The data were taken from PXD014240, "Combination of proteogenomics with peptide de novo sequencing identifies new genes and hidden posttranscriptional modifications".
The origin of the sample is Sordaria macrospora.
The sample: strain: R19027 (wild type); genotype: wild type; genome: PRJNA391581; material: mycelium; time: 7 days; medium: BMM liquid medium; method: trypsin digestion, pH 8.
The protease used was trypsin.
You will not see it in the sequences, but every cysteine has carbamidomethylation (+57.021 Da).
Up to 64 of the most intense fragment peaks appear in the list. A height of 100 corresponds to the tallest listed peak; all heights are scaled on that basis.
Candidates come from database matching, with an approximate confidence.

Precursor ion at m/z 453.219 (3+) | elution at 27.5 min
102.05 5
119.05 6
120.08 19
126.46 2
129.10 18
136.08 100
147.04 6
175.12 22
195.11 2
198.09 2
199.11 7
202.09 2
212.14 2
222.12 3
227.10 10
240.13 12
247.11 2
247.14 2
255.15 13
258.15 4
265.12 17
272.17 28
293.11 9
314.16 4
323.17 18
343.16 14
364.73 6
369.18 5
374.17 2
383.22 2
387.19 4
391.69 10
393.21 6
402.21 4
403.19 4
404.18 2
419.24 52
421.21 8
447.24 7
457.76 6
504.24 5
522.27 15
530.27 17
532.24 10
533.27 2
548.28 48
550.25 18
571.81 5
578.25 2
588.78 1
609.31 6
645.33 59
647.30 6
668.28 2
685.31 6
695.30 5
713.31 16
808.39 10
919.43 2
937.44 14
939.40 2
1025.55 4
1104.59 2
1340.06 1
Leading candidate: YEKEYPEFPR (0.99)
Molecular formula: C64H88N14O19
Calculated monoisotopic mass: 1356.6350 Da
Organism: Sordaria macrospora
Precursor neutral mass: 1356.635 Da
Cleavage: one end was not made by the enzyme
What each peak is:
136.08 → imm. Y
645.33 → y5
419.24 → y3
548.28 → y4
272.17 → y2
175.12 → y1
120.08 → imm. F
323.17 → y5++
550.25 → b4
530.27 → y4-H2O
265.12 → a2
713.31 → b5
937.44 → y7
255.15 → y2-NH3
240.13 → internal EK-H2O
532.24 → b4-H2O
227.10 → internal PE
293.11 → b2
421.21 → b3
199.11 → internal PE-CO
393.21 → a3
685.31 → a5
102.05 → imm. E
369.18 → internal EKE-H2O
695.30 → b5-H2O
403.19 → b3-H2O
258.15 → internal EK
387.19 → internal EKE
314.16 → y5-H2O++
402.21 → y3-NH3
533.27 → y8++
919.43 → y7-H2O
939.40 → b7
374.17 → internal PEF
404.18 → b3-NH3